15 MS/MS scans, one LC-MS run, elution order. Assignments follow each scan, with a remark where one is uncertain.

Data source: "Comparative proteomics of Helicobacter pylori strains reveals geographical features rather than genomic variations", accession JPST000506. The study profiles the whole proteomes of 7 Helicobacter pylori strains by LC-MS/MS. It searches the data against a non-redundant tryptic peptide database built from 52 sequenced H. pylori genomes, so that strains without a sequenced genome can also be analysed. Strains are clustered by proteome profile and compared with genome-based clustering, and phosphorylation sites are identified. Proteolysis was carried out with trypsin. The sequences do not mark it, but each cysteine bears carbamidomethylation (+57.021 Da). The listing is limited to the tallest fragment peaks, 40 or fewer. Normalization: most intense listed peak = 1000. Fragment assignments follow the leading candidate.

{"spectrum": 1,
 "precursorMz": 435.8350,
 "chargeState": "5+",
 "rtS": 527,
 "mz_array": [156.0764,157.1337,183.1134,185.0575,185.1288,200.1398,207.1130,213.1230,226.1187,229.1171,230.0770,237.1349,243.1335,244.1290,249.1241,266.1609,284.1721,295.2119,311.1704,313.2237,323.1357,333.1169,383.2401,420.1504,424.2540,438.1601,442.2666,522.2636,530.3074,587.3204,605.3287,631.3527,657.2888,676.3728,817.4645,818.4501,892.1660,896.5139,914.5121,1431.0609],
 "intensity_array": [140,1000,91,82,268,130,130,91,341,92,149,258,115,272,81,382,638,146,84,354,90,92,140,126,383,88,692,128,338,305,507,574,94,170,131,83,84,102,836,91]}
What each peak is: y_2 at 284.1721, y_3 at 383.2401, y_4 at 530.3074, y_5 at 631.3527, y_7 at 817.4645, y_8 at 914.5121, b_2 at 200.1398, b_3 at 313.2237, b_4 at 442.2666, b_5 at 605.3287, b_6 at 676.3728, y_2-H2O at 266.1609, b_2-NH3 at 183.1134, b_3-H2O at 295.2119, b_4-H2O at 424.2540, b_4-NH3++ at 213.1230, b_5-H2O at 587.3204, internal-AI-CO at 157.1337, internal-AI at 185.1288, internal-ID at 229.1171, internal-DN at 230.0770, internal-VH at 237.1349, internal-IE at 243.1335, internal-DK at 244.1290, internal-TF at 249.1241
Possible sequences:
* KAIEYAIDNDKPSVTFVHK (confidence 99%)
Modifications: none
Calculated mass: 2174.1372 Da
Intensity explained: 82%

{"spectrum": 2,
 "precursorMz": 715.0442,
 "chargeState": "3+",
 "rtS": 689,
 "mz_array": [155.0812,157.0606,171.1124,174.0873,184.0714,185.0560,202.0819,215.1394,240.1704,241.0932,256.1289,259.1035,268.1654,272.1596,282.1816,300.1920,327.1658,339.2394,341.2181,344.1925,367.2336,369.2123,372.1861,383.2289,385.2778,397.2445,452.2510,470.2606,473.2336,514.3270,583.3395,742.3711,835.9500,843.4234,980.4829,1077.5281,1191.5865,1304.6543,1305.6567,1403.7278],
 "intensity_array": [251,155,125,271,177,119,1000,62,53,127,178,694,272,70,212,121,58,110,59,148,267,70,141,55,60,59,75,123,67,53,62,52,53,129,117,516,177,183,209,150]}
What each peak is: y_6 at 742.3711, y_7 at 843.4234, y_8 at 980.4829, y_9 at 1077.5281, y_10 at 1191.5865, y_11 at 1304.6543, y_12 at 1403.7278, y_15++ at 835.9500, b_2 at 202.0819, b_3 at 259.1035, b_4 at 372.1861, b_5 at 473.2336, b_2-H2O at 184.0714, b_2-NH3 at 185.0560, b_3-H2O at 241.0932, a_2 at 174.0873, a_4 at 344.1925, internal-PG at 155.0812, internal-GI at 171.1124, internal-IT at 215.1394, internal-TPG at 256.1289, internal-PGI at 268.1654, internal-GIT at 272.1596, internal-PGIV at 367.2336, internal-GITP at 369.2123, y_11 isotope at 1305.6567
Possible sequences:
* NSGITPGIVLNPHTHEESIK (confidence 65%)
* NSGITPGIVLNPHTHEESLK (confidence 35%)

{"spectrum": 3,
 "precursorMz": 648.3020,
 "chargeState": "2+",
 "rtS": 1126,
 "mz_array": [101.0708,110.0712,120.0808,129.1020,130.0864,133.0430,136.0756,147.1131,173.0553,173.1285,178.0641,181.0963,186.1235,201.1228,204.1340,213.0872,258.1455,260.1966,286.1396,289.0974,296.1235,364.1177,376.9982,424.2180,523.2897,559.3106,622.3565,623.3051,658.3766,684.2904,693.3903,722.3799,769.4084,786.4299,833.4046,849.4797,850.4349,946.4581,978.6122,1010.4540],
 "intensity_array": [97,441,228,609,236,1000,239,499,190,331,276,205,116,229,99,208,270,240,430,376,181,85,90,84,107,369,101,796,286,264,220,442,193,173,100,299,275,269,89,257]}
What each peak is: y_1 at 147.1131, y_2 at 260.1966, y_5 at 623.3051, y_6 at 722.3799, y_7 at 850.4349, y_8 at 1010.4540, b_2 at 173.0553, b_3 at 286.1396, y_1-H2O at 129.1020, y_1-NH3 at 130.0864, y_5-CH4SO at 559.3106, y_6-CH4SO at 658.3766, y_7-CH4SO at 786.4299, y_7-NH3 at 833.4046, a_3 at 258.1455, internal-SM[Oxidation]E at 364.1177, Q immonium at 101.0708, C(cam) immonium at 133.0430
Possible sequences:
* DGLCQVSM[Oxidation]ELK (confidence 99%)
Modifications: oxidation on M8
Calculated mass: 1294.5897 Da
Intensity explained: 58%
Looks chimeric with: HGDISSSPDTVGVAVVNYK, charge 3, m/z 648.99; its peaks: y_3 at 424.2180, y_4 at 523.2897, y_5 at 622.3565, b_7 at 684.2904, y_6 at 693.3903, y_8 at 849.4797

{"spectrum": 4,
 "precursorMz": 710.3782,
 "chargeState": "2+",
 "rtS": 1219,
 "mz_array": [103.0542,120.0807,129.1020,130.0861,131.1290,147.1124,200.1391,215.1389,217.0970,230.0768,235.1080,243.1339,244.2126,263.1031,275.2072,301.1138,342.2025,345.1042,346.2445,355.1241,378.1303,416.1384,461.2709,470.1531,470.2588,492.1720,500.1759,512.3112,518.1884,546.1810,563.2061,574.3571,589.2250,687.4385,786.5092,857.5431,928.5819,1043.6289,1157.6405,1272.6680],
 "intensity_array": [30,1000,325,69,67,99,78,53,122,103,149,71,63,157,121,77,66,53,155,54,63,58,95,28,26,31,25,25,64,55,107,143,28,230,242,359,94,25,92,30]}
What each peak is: y_1 at 147.1124, y_2 at 275.2072, y_3 at 346.2445, y_4 at 461.2709, y_5 at 574.3571, y_6 at 687.4385, y_7 at 786.5092, y_8 at 857.5431, y_9 at 928.5819, y_11 at 1157.6405, y_12 at 1272.6680, b_2 at 263.1031, b_3 at 378.1303, b_4 at 492.1720, b_5 at 563.2061, y_1-H2O at 129.1020, y_1-NH3 at 130.0861, b_5-NH3 at 546.1810, a_2 at 235.1080, internal-AK at 200.1391, internal-DN at 230.0768, internal-DNA at 301.1138, internal-ILD at 342.2025, internal-DDN at 345.1042, internal-DDNA at 416.1384, F immonium at 120.0807
Possible sequences:
* FDDNAAVILDAKK (confidence 99%)
Modifications: none
Calculated mass: 1418.7405 Da
Intensity explained: 86%

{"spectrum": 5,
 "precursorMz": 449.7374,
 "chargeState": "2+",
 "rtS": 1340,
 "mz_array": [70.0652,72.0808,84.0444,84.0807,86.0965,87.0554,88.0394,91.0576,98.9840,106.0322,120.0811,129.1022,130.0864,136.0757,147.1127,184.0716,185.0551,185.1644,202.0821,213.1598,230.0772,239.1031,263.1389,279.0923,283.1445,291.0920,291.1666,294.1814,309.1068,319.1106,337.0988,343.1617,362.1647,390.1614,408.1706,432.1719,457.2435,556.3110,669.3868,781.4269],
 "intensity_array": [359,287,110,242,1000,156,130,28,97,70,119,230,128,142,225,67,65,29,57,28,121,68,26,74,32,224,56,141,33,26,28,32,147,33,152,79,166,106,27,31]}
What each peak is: y_1 at 147.1127, y_2 at 294.1814, y_3 at 457.2435, y_4 at 556.3110, b_2 at 230.0772, b_3 at 343.1617, y_1-H2O at 129.1022, y_1-NH3 at 130.0864, a_1 at 87.0554, a_2 at 202.0821, internal-LV-CO at 185.1644, internal-LV at 213.1598, internal-VY at 263.1389, V immonium at 72.0808, K-NH3 immonium at 84.0807, L/I immonium at 86.0965, D immonium at 88.0394, F immonium at 120.0811, Y immonium at 136.0757
Possible sequences:
* NDLVYFK (confidence 99%)
Modifications: none
Calculated mass: 897.4596 Da
Intensity explained: 65%

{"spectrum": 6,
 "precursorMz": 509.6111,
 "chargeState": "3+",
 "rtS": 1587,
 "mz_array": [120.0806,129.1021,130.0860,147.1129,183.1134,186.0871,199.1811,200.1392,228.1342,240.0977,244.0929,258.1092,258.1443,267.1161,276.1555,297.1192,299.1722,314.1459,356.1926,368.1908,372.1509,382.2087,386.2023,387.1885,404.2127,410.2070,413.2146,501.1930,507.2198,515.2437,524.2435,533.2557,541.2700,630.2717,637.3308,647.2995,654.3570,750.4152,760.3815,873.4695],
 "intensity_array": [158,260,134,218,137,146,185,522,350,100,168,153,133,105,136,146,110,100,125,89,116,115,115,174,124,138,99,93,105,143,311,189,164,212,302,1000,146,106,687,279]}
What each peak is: y_1 at 147.1129, y_2 at 276.1555, y_3 at 404.2127, y_4 at 533.2557, y_5 at 647.2995, y_6 at 760.3815, y_7 at 873.4695, b_2 at 228.1342, b_3 at 356.1926, b_4 at 413.2146, b_6 at 541.2700, b_7 at 654.3570, y_1-H2O at 129.1021, y_1-NH3 at 130.0860, y_2-H2O at 258.1443, y_3-H2O at 386.2023, y_3-NH3 at 387.1885, y_4-H2O at 515.2437, y_5-NH3 at 630.2717, b_6-NH3 at 524.2435, b_7-NH3 at 637.3308, b_8-NH3 at 750.4152, a_2 at 200.1392, internal-QG at 186.0871, internal-EQ-H2O at 240.0977, internal-NE at 244.0929, internal-EQ at 258.1092, internal-LQG at 299.1722, internal-QGGA at 314.1459, internal-NEQ at 372.1509, internal-NEQE at 501.1930
Possible sequences:
* NLQGGALLINEQEK (confidence 50%)
* NIQGGALLINEQEK (confidence 50%)

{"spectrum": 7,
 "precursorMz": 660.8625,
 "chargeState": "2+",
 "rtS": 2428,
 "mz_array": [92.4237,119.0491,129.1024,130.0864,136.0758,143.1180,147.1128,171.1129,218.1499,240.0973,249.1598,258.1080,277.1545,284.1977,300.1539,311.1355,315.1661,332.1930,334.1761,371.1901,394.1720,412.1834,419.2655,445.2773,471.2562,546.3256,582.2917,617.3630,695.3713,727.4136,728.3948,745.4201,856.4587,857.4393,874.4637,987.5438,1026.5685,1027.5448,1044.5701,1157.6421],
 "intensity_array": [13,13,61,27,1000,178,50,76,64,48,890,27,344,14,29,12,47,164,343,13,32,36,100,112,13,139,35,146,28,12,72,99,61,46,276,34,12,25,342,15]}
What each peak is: y_1 at 147.1128, y_2 at 218.1499, y_3 at 332.1930, y_4 at 445.2773, y_5 at 546.3256, y_6 at 617.3630, y_7 at 745.4201, y_8 at 874.4637, y_9 at 987.5438, y_10 at 1044.5701, y_11 at 1157.6421, b_2 at 277.1545, b_3 at 334.1761, y_1-H2O at 129.1024, y_1-NH3 at 130.0864, y_3-NH3 at 315.1661, y_7-H2O at 727.4136, y_7-NH3 at 728.3948, y_8-H2O at 856.4587, y_8-NH3 at 857.4393, y_10-NH3 at 1027.5448, a_2 at 249.1598, internal-LG-CO at 143.1180, internal-LG at 171.1129, internal-EQ-H2O at 240.0973, internal-EQ at 258.1080, internal-LGI at 284.1977, internal-GIE at 300.1539, internal-IEQ at 371.1901, Y immonium at 136.0758
Possible sequences:
* YLGIEQATLNAK (confidence 99%)
Modifications: none
Calculated mass: 1319.7085 Da
Intensity explained: 94%

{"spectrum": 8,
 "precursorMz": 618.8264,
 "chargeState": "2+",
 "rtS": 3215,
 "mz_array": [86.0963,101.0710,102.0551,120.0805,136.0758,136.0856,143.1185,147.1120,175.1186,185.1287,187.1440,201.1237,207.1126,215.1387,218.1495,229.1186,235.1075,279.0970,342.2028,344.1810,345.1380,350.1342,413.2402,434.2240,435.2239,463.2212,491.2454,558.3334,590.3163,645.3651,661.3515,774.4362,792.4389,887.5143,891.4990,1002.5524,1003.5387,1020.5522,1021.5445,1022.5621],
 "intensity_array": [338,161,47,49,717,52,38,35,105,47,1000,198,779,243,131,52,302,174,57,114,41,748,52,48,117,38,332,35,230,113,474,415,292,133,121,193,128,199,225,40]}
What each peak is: y_1 at 147.1120, y_2 at 218.1495, y_4 at 434.2240, y_5 at 491.2454, y_6 at 590.3163, y_7 at 661.3515, y_8 at 774.4362, y_9 at 887.5143, y_10 at 1002.5524, b_2 at 235.1075, b_3 at 350.1342, b_4 at 463.2212, y_2-NH3 at 201.1237, a_2 at 207.1126, a_4 at 435.2239, internal-LA at 185.1287, internal-DI at 229.1186, internal-YD at 279.0970, internal-DIL at 342.2028, internal-GSEA at 345.1380, internal-DILA at 413.2402, L/I immonium at 86.0963, E immonium at 102.0551, Y immonium at 136.0758
Possible sequences:
* AYDILAVGSEAK (confidence 99%)
Modifications: none
Calculated mass: 1235.6398 Da
Intensity explained: 66%
Looks chimeric with: TIEVFSQAAIR, charge 2, m/z 617.84; its peaks: y_1 at 175.1186, b_2 at 215.1387, b_3 at 344.1810, y_5 at 558.3334, y_6 at 645.3651, y_7 at 792.4389, y_8 at 891.4990, y_9 at 1020.5522

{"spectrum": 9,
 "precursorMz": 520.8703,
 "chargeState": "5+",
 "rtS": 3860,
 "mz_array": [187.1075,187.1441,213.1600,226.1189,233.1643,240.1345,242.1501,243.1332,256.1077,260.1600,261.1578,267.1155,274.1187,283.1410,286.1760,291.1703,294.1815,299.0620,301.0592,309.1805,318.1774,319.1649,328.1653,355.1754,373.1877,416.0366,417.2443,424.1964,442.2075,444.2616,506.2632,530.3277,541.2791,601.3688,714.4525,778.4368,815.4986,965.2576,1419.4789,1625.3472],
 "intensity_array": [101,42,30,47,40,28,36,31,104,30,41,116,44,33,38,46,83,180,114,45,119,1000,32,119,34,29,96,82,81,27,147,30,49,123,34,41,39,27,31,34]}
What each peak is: y_2 at 261.1578, y_3 at 318.1774, y_4 at 417.2443, y_5 at 530.3277, y_6 at 601.3688, y_7 at 714.4525, y_8 at 815.4986, b_2 at 274.1187, b_3 at 373.1877, b_2-H2O at 256.1077, b_3-H2O at 355.1754, b_5-H2O at 541.2791, internal-SVV at 286.1760
Possible sequences:
* WSVVSVDGLNTSHHEHTIAIVGNK (confidence 90%)
Modifications: none
Calculated mass: 2599.3143 Da
Intensity explained: 26%

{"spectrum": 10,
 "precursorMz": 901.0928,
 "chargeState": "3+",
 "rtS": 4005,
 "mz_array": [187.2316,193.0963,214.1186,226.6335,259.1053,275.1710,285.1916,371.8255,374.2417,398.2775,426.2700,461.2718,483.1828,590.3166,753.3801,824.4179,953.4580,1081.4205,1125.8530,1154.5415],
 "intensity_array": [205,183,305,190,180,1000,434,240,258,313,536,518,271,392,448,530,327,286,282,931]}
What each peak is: y_3 at 275.1710, y_4 at 374.2417, y_5 at 461.2718, y_6 at 590.3166, y_7 at 753.3801, y_8 at 824.4179, y_9 at 953.4580, y_11 at 1154.5415, internal-NSG at 259.1053
Possible sequences:
* GVEVLVENSAGANSGYSNEAYESVGAK (confidence 90%)
Modifications: none
Calculated mass: 2700.2515 Da
Intensity explained: 59%

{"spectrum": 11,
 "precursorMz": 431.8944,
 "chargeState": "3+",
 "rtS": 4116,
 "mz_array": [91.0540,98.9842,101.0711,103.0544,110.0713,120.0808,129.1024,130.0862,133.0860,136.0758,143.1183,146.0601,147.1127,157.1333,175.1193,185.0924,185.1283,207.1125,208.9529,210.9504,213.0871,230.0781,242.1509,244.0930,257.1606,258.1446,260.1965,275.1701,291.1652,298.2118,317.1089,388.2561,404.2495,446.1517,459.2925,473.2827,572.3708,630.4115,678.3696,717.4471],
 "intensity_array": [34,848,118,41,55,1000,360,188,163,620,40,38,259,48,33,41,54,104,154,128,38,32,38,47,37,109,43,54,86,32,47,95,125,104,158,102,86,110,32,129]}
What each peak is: y_1 at 147.1127, y_2 at 275.1701, y_3 at 388.2561, y_4 at 459.2925, y_5 at 572.3708, b_3 at 317.1089, b_4 at 446.1517, y_1-H2O at 129.1024, y_1-NH3 at 130.0862, y_2-H2O at 257.1606, y_2-NH3 at 258.1446, internal-LAL at 298.2118, Q immonium at 101.0711, Y immonium at 136.0758
Possible sequences:
* SDNELYLALQK (confidence 99%)
Modifications: none
Calculated mass: 1292.6612 Da
Intensity explained: 39%

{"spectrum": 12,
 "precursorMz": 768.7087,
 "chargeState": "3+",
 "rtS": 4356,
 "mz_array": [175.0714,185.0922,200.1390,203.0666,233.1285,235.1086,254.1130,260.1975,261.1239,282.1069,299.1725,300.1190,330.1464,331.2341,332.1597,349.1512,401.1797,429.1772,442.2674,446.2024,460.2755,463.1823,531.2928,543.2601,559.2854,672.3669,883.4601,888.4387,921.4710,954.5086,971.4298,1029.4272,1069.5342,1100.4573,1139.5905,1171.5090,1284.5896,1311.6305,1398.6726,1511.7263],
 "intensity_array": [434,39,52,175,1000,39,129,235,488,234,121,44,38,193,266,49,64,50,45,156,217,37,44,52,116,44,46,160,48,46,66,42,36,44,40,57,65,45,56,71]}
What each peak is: y_2 at 260.1975, y_3 at 331.2341, y_4 at 460.2755, y_8 at 888.4387, y_17++ at 921.4710, b_2 at 203.0666, b_3 at 300.1190, b_4 at 463.1823, y_4-H2O at 442.2674, b_3-H2O at 282.1069, b_13-H2O at 1398.6726, a_2 at 175.0714, internal-ANL at 299.1725, internal-PYA at 332.1597, internal-YAN at 349.1512, internal-RED at 401.1797, internal-PYAN at 446.2024, internal-PYANL at 559.2854, internal-PYANLI at 672.3669
Possible sequences:
* DSPYANLIAAREDNAQDEAIK (confidence 90%)
Modifications: none
Calculated mass: 2303.1030 Da
Intensity explained: 52%

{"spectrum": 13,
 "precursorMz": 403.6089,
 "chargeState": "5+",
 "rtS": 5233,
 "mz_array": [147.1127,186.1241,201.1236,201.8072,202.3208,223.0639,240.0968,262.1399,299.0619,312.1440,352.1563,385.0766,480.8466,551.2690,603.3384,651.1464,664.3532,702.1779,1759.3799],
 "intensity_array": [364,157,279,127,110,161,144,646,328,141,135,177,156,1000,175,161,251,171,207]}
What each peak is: y_1 at 147.1127, y_2 at 262.1399, y_5 at 603.3384, b_5 at 551.2690, b_6 at 664.3532
Possible sequences:
* ARGEHLYSFNVHDLLDK (confidence 90%)
Modifications: none
Calculated mass: 2013.0068 Da
Intensity explained: 50%

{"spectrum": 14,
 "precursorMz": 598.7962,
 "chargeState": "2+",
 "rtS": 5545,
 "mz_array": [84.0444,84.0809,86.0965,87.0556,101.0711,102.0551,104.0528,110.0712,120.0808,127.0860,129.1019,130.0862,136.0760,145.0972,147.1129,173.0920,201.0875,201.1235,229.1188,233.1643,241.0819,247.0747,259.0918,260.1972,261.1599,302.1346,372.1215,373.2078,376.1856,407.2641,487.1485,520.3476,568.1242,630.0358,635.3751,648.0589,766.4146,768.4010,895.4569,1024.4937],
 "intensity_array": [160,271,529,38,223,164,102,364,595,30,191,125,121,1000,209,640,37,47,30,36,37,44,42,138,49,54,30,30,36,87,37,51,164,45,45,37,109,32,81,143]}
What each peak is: y_1 at 147.1129, y_2 at 260.1972, y_3 at 407.2641, y_4 at 520.3476, y_5 at 635.3751, y_6 at 766.4146, y_7 at 895.4569, y_8 at 1024.4937, b_2 at 173.0920, b_3 at 302.1346, y_1-H2O at 129.1019, y_1-NH3 at 130.0862, a_2 at 145.0972, internal-AE at 201.0875, internal-DL-CO at 201.1235, internal-DL at 229.1188, internal-LF-CO at 233.1643, internal-EE-H2O at 241.0819, internal-MD at 247.0747, internal-EE at 259.0918, internal-LF at 261.1599, internal-DLF at 376.1856, E-H2O immonium at 84.0444, K-NH3 immonium at 84.0809, L/I immonium at 86.0965, E immonium at 102.0551, M immonium at 104.0528, F immonium at 120.0808
Possible sequences:
* TAEEMDLFIK (confidence 99%)
Modifications: none
Calculated mass: 1195.5795 Da
Intensity explained: 81%

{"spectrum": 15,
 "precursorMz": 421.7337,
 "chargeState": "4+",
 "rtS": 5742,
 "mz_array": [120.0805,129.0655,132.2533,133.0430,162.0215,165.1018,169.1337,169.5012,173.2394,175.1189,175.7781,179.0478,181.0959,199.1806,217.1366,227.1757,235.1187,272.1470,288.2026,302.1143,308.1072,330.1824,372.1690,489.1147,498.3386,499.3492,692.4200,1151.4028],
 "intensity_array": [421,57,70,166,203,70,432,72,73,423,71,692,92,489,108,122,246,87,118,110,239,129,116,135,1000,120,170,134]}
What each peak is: y_1 at 175.1189, y_2 at 288.2026, y_4 at 498.3386, y_6 at 692.4200, b_2 at 227.1757, a_2 at 199.1806
Possible sequences:
* LIMPHDWVGHPLLR (confidence 90%)
Modifications: none
Calculated mass: 1682.9079 Da
Intensity explained: 38%